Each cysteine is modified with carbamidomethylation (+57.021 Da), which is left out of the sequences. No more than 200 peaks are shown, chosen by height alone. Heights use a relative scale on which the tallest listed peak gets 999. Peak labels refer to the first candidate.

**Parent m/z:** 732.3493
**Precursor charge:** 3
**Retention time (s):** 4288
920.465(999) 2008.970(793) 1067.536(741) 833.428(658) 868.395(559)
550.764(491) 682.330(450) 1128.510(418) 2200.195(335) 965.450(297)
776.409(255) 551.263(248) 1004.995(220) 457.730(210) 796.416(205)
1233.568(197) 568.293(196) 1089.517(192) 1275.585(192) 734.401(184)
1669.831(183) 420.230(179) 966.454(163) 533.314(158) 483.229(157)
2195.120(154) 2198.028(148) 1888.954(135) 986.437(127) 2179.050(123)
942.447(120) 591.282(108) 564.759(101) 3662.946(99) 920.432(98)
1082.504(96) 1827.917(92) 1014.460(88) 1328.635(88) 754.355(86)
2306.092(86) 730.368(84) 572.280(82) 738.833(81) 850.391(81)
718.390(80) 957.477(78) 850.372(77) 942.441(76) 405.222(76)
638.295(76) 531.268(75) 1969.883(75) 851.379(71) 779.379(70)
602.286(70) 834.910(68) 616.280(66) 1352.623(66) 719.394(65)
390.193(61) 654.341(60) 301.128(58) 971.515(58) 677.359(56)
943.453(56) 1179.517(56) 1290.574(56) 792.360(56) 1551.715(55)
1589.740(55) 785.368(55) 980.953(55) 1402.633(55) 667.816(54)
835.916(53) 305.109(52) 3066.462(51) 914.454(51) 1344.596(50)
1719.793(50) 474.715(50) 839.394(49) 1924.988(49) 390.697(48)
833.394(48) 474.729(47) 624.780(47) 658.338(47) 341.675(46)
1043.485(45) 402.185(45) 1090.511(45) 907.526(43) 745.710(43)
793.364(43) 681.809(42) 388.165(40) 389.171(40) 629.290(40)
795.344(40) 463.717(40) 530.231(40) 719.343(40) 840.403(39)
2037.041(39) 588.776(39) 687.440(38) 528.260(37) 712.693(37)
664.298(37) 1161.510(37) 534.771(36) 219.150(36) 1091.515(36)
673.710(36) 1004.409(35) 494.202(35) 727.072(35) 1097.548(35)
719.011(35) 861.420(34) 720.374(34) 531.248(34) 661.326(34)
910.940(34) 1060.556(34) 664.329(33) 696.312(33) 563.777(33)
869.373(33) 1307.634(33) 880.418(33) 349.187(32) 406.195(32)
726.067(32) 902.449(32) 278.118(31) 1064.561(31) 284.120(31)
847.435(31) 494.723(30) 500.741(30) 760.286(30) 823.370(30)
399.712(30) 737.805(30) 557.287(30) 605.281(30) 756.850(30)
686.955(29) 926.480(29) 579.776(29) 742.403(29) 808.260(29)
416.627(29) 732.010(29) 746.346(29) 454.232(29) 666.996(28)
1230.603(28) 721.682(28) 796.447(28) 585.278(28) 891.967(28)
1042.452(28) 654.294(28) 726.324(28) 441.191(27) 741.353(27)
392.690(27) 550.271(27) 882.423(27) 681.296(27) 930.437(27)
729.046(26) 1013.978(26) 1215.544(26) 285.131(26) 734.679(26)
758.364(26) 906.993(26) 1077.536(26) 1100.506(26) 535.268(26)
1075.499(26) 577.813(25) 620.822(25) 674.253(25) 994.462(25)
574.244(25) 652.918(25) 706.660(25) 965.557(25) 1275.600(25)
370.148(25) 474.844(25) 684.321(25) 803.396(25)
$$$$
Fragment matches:
m/z 920.465: y9
m/z 2008.970: y18
m/z 1067.536: y10
m/z 833.428: y8
m/z 868.395: b8
m/z 682.330: internal PGLHYN
m/z 1128.510: b10
m/z 965.450: b9
m/z 776.409: y7
m/z 1004.995: y18²⁺
m/z 568.293: internal PGLHY
m/z 1275.585: b11
m/z 420.230: y4
m/z 966.454: b9 iso1
m/z 533.314: y5
m/z 483.229: b9²⁺
m/z 591.282: b6
m/z 564.759: b10²⁺
m/z 754.355: b7
m/z 738.833: b14²⁺
m/z 850.391: b8-H2O
m/z 405.222: internal PGLH
m/z 638.295: b11²⁺
m/z 301.128: internal HY
m/z 980.953: b18-NH3²⁺
m/z 1344.596: b12-H2O
m/z 474.715: b9-NH3²⁺
m/z 681.809: b12²⁺
m/z 388.165: internal SGGW
m/z 629.290: b11-H2O²⁺
m/z 840.403: a8
m/z 528.260: internal LHYN
m/z 664.329: y12²⁺
m/z 349.187: y3
m/z 902.449: y9-H2O
m/z 284.120: b3
m/z 823.370: b15-NH3²⁺
m/z 454.232: b5
m/z 1230.603: y11
Putative peptide: GEPGLHYNPYFSGGWIAMAK
Match confidence: 0.99
Modifications: none
Elemental formula: C103H143N25O27S
Calculated monoisotopic mass: 2194.0306 Da
Error: -2.1 ppm
Neutral mass: 2194.026 Da
Order not shown by the fragments: G1-E2, G4-L5, M18-K20

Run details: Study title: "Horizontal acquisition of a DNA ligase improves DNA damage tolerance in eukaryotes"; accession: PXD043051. Organism of origin: Adineta vaga. Proteins were cut into peptides with trypsin. Acquisition instrument: timsTOF Pro.